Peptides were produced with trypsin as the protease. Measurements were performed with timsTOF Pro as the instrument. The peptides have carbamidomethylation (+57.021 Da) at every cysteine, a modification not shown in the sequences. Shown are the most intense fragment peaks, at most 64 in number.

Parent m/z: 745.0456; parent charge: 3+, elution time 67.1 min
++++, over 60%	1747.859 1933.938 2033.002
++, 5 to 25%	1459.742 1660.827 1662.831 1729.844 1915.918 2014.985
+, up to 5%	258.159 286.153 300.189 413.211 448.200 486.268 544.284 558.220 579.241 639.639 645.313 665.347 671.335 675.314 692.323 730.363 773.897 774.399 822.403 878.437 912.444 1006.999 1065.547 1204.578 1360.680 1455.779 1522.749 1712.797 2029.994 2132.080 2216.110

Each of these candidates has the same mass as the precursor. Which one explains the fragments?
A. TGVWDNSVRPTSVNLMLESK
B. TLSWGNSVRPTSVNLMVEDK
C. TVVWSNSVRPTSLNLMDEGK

TVVWSNSVRPTSLNLMDEGK, option C. Matched b and y fragment ions: 1 for A, 1 for B and 15 for C.

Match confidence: 99%
Annotation:
2033.002 → y18
1933.938 → y17
1747.859 → y16
1660.827 → y15
2014.985 → y18-H2O
1915.918 → y17-H2O
1729.844 → y16-H2O
1459.742 → y13
300.189 → b3
448.200 → y4
774.399 → y14^2+i
1360.680 → y12
773.897 → y14^2
1006.999 → b18-NH3^2
486.268 → b4
579.241 → y5
645.313 → y17^3
692.323 → y6
2132.080 → y19
1204.578 → y11
258.159 → VW-CO internal
2029.994 → b18
822.403 → y15-NH3^2
286.153 → VW internal